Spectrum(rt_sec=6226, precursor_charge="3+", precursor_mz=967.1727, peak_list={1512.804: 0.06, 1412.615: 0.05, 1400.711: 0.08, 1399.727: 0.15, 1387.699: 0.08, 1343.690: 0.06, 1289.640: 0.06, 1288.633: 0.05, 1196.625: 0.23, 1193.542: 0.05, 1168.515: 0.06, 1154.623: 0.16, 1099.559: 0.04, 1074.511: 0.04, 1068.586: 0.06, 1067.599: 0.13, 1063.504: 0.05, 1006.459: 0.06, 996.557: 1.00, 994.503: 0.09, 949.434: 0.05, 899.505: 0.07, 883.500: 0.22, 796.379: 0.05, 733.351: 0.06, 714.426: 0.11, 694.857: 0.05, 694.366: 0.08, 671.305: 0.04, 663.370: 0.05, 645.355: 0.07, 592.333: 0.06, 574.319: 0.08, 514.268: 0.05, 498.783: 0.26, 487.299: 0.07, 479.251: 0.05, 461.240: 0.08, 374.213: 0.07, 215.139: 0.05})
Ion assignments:
* 374.213 = y3
* 487.299 = y4
* 714.426 = y7
* 899.505 = y9
* 996.557 = y10
* 498.783 = y10++
* 1067.599 = y11
* 1154.623 = y12
* 1399.727 = y15
* 1512.804 = y16
* 215.139 = b2
* 479.251 = b4
* 592.333 = b5
* 663.370 = b6
* 1288.633 = b12
* 1387.699 = b13
* 461.240 = b4-H2O
* 574.319 = b5-H2O
* 645.355 = b6-H2O
* 1074.511 = b10-H2O
* 1289.640 = b12 M+1
Peptide matches:
- TITYLAQEDGPVVIGSTSAPGQGGILAQR (firm, 99%)
Mods: none
Formula: C126H207N35O43
Error: -4.3 ppm
Share of listed intensity explained: 66%
Protein match: Translocon-associated protein subunit beta (Ssr2, G3HGA2)
Location: 109-137
Species: Cricetulus griseus
Residues the ladder does not order: T1-I2, T3-Y4, Q7-V12, G15-T17, G21-Q22, G23-I25, A27-R29

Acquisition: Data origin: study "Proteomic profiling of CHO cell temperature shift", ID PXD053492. This sample is of Cricetulus griseus origin. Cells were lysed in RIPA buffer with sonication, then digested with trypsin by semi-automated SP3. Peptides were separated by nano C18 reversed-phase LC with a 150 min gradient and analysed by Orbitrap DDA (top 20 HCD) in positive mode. Conditions of this sample: strain: CHO-K1 (monoclonal antibody producing); material: cells; medium: SFM-II; treatment: 37 °C (no shift). Proteins were subjected to digestion with trypsin. Fragmentation by HCD; spectra measured on Orbitrap Eclipse.